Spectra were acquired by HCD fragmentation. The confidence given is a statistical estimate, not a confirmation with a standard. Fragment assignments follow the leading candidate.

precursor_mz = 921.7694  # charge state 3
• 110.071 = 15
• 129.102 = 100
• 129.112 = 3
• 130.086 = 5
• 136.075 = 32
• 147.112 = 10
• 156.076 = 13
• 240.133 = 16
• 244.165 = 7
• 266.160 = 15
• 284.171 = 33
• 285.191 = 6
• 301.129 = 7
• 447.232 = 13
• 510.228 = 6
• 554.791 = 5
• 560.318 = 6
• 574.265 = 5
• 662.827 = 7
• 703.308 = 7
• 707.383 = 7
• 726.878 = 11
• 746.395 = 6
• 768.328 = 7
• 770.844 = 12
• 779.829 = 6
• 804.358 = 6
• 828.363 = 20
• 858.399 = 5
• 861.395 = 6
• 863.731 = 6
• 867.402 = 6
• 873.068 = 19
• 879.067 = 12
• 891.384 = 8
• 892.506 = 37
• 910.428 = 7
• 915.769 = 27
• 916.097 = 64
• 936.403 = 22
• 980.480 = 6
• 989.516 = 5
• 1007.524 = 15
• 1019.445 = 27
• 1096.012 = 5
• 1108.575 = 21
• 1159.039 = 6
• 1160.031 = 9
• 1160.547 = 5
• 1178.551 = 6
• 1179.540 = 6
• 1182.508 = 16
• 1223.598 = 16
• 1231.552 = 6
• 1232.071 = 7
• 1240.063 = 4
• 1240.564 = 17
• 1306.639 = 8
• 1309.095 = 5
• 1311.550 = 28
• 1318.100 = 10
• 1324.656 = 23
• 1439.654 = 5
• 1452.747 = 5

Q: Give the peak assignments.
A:
- 147.112: y1
- 284.171: y2
- 447.232: y3
- 560.318: y4
- 707.383: y5
- 892.506: y7
- 1007.524: y8
- 1108.575: y9
- 554.791: y9(2+)
- 1223.598: y10
- 1324.656: y11
- 662.827: y11(2+)
- 1452.747: y12
- 726.878: y12(2+)
- 980.480: y17(2+)
- 1160.031: y20(2+)
- 1240.063: y21(2+)
- 1318.100: y23(2+)
- 879.067: y23(3+)
- 285.191: b3
- 574.265: b5
- 703.308: b6
- 804.358: b7
- 891.384: b8
- 1019.445: b10
- 510.228: b10(2+)
- 1182.508: b11
- 1311.550: b12
- 1439.654: b13
- 770.844: b14(2+)
- 828.363: b15(2+)
- 936.403: b17(2+)
- 1159.039: b21(2+)
- 1240.564: b22(2+)
- 1309.095: b23(2+)
- 129.102: y1-H2O
- 130.086: y1-NH3
- 266.160: y2-H2O
- 989.516: y8-H2O
- 1306.639: y11-H2O
- 1231.552: b22-H2O(2+)
- 1232.071: b22-NH3(2+)
- 915.769: prec-H2O(3+)
- 916.097: prec-NH3(3+)
- 301.129: internal-YH
- 110.071: imm H
- 136.075: imm Y

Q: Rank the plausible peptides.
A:
  KGVC(+57.02)EETSGAYEKTDTDGKFLYHK (confidence 99%)